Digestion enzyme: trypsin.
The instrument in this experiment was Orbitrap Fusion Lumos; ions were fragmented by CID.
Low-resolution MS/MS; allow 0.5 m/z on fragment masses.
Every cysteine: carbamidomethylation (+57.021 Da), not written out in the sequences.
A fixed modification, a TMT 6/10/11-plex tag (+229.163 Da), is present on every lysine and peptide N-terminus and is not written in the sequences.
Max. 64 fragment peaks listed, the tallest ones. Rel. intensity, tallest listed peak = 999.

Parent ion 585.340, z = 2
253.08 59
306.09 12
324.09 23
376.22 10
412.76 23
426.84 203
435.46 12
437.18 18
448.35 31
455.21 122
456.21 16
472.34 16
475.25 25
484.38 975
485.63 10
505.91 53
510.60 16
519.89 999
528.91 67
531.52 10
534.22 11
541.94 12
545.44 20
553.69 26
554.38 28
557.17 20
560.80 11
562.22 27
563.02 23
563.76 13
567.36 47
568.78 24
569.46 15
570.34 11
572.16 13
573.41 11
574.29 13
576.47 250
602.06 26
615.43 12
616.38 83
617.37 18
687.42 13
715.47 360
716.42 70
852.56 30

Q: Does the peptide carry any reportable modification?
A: No, none to report.

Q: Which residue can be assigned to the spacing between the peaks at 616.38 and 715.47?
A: It works out to 99.09, which fits valine (V) (residue mass 99.07).

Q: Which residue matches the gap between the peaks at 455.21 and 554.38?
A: gap=99.17; residue=valine (V); residue mass=99.07

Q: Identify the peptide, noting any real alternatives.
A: TLTAVHDAI
Probability: 0.99

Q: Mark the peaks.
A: 455.21 (y4), 554.38 (y5), 545.44 (b3), 616.38 (b4), 715.47 (b5), 852.56 (b6), 426.84 (b6++), 484.38 (b7++), 519.89 (b8++), 576.47 (parent-H2O++), 456.21 (y4 isotope), 617.37 (b4 isotope), 716.42 (b5 isotope)

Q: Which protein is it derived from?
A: Small ribosomal subunit protein eS7 (Rps7, P62082), residues 121 to 129.